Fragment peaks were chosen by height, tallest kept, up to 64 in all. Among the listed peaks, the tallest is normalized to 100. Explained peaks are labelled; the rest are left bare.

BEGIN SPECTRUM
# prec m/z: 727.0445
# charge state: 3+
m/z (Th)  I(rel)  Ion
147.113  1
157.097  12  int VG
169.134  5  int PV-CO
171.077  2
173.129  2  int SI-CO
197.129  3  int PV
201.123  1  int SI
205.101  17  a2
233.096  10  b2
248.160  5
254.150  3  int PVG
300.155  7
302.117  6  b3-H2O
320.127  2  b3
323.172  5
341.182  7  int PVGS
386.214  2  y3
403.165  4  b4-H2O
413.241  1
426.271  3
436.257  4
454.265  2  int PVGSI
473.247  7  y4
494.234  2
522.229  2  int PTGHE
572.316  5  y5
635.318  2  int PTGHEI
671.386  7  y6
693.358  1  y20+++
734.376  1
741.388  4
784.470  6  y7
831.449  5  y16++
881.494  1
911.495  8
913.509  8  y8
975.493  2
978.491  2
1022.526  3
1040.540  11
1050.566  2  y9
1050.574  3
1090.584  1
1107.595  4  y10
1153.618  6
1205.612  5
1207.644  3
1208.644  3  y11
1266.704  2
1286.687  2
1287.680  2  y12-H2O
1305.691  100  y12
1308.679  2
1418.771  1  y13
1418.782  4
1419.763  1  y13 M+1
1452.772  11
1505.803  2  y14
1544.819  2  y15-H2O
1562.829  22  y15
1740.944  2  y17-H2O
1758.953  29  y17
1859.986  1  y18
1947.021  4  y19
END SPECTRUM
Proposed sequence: TMSTPVGSIPTGHEIVVSPNR [99%]
Mass error: +0.6 ppm
Backbone bonds with an ion: 18 of 20
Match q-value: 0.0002

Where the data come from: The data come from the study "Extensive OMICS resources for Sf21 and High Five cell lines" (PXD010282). The study's record names Spodoptera frugiperda and Trichoplusia ni. Sample details: strain: High Five; material: cells; extract: tryptic peptides, high pH reversed-phase prefractionated; method: MaxQuant Andromeda peak list, HCD FTMS. The digest was prepared with trypsin. Peaks come from MaxQuant's processed lists, in which most multiply charged fragments are given as 1+.